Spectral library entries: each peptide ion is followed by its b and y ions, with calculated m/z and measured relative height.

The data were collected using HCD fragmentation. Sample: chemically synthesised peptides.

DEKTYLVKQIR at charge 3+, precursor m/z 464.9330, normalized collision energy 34
175.119	23	y1+
245.077	10	b2+
272.682	19	y4++
288.203	15	y2+
322.216	12	y5++
373.172	5	b3+
378.758	12	y6++
416.262	71	y3+
460.290	19	y7++
474.219	8	b4+
510.814	47	y8++
544.357	100	y4+
574.861	46	y9++
637.283	17	b5+
639.382	4	y10++
643.425	47	y5+
750.367	13	b6+
756.509	18	y6+
849.435	2	b7+
919.572	8	y7+
1020.620	6	y8+

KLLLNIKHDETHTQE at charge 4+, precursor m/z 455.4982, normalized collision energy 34
148.060	100	y1+
242.186	29	b2+
276.119	4	y2+
320.883	4	b8+++
355.270	53	b3+
359.226	4	b9+++
377.167	4	y3+
468.354	16	b4+
481.609	10	b12+++
498.704	4	y8++
515.291	20	b13+++
557.977	2	b14+++
562.752	4	y9++
582.397	6	b5+
615.273	6	y5+
619.294	6	y10++
653.380	6	b11++
676.315	6	y11++
695.481	4	b6+
721.909	4	b12++
732.857	6	y12++
823.576	4	b7+
859.343	4	y7+
996.402	2	y8+

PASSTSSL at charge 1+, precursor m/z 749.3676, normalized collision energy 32
132.102	4	y1+
169.097	15	b2+
219.134	16	y2+
256.129	100	b3+
306.166	15	y3+
343.161	67	b4+
407.214	4	y4+
444.209	25	b5+
494.246	10	y5+
531.241	15	b6+
618.273	7	b7+

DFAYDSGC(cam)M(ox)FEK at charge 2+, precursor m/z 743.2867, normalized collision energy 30
147.113	6	y1+
263.103	100	b2+
276.155	3	y2+
334.140	56	b3+
423.224	6	y3+
497.203	3	b4+
570.259	5	y4+
576.720	5	y9++
612.230	1	b5+
730.290	3	y5+
787.311	18	y6+
874.343	37	y7+
989.370	63	y8+
1152.434	40	y9+
1223.471	24	y10+

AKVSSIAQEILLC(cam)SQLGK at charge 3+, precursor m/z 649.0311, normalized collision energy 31
147.113	10	y1+
159.113	2	y3++
200.139	14	b2+
204.134	28	y2+
299.208	5	b3+
317.218	19	y3+
346.673	6	y6++
386.240	5	b4+
393.229	3	b8++
403.215	10	y7++
445.277	7	y4+
457.751	16	b9++
459.758	5	y8++
473.272	4	b5+
514.293	5	b10++
532.309	35	y5+
586.356	21	b6+
657.393	13	b7+
692.340	97	y6+
785.452	17	b8+
805.424	100	y7+
871.479	3	b16++
914.494	69	b9+
918.508	76	y8+
1027.578	32	b10+
1031.592	15	y9+
1140.662	13	b11+
1160.634	8	y10+
1253.746	1	b12+

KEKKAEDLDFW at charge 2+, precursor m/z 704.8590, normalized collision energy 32
205.097	100	y1+
258.145	6	b2+
352.166	64	y2+
386.240	14	b3+
415.224	5	b7++
471.766	12	b8++
514.335	8	b4+
529.280	53	b9++
602.814	65	b10++
714.414	12	b6+
829.441	19	b7+
942.525	27	b8+
1023.478	8	y8+
1057.552	63	b9+
1151.573	8	y9+
1204.621	49	b10+
1280.616	6	y10+

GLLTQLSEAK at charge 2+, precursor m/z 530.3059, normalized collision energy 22
147.113	7	y1+
171.113	34	b2+
218.150	11	y2+
284.197	36	b3+
338.187	2	y6++
347.193	10	y3+
385.245	17	b4+
388.711	9	y7++
434.225	27	y4+
445.253	75	y8++
513.303	10	b5+
547.309	24	y5+
626.387	9	b6+
675.367	36	y6+
713.419	4	b7+
776.415	100	y7+
842.462	2	b8+
889.499	50	y8+
913.499	3	b9+

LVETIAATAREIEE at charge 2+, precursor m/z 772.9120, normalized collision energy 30
148.060	8	y1+
213.160	38	b2+
277.103	5	y2+
342.202	14	b3+
443.250	21	b4+
556.334	6	b5+
675.331	8	y5+
746.368	17	y6+
847.416	30	y7+
918.453	49	y8+
989.490	100	y9+
1102.574	18	y10+
1155.637	10	b11+
1203.622	20	y11+
1268.721	15	b12+
1332.664	23	y12+

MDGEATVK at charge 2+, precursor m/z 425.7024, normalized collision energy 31
147.113	19	y1+
246.181	18	y2+
247.075	16	b2+
304.096	2	b3+
347.229	11	y3+
418.266	18	y4+
547.309	4	y5+
604.330	58	y6+
719.357	100	y7+

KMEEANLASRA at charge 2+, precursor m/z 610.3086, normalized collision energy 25
260.143	21	b2+
333.188	8	y3+
389.185	9	b3+
404.225	18	y4+
517.309	12	y5+
518.228	14	b4+
565.785	29	b10++
589.265	8	b5+
631.352	26	y6+
702.389	33	y7+
816.392	6	b7+
831.432	36	y8+
887.429	9	b8+
960.474	100	y9+
1091.515	96	y10+